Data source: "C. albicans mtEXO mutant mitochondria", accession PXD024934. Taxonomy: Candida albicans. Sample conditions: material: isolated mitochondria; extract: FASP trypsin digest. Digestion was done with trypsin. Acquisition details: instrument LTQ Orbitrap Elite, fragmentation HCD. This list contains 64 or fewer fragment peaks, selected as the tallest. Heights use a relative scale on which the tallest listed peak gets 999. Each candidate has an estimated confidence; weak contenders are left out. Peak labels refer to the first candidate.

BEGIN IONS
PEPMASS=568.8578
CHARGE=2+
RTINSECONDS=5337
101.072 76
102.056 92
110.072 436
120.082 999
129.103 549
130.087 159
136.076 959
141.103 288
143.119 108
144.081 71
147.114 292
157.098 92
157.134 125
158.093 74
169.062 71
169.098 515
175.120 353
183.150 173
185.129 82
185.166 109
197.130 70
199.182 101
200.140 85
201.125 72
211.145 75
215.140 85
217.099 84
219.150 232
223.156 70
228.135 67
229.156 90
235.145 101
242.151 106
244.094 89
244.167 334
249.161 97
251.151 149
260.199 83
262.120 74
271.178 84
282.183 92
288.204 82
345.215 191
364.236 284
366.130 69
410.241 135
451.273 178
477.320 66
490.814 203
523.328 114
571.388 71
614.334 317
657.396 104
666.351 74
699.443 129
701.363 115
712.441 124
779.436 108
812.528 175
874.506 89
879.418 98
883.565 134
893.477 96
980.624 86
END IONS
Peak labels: 147.114 = y1, 244.167 = y2, 345.215 = y3, 571.388 = y5, 699.443 = y6, 812.528 = y7, 883.565 = y8, 980.624 = y9, 490.814 = y9++, 157.098 = b2, 130.087 = y1-NH3, 129.103 = a2, 282.183 = int PAI, 410.241 = int PAIQ, 523.328 = int PAIQI, 101.072 = imm(Q)
Peptide call: GVPAIQIITPK
Estimated confidence: 99%
PTMs: none
Elemental formula: C53H93N13O14
Theoretical neutral mass: 1135.6965 Da
Intensity explained: 26%
Bond coverage: 8 of 10
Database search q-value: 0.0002
From protein: leucine--tRNA ligase (NAM2, A0A1D8PQ56)
Taxon: Candida albicans
Residues the ladder does not order: G1-V2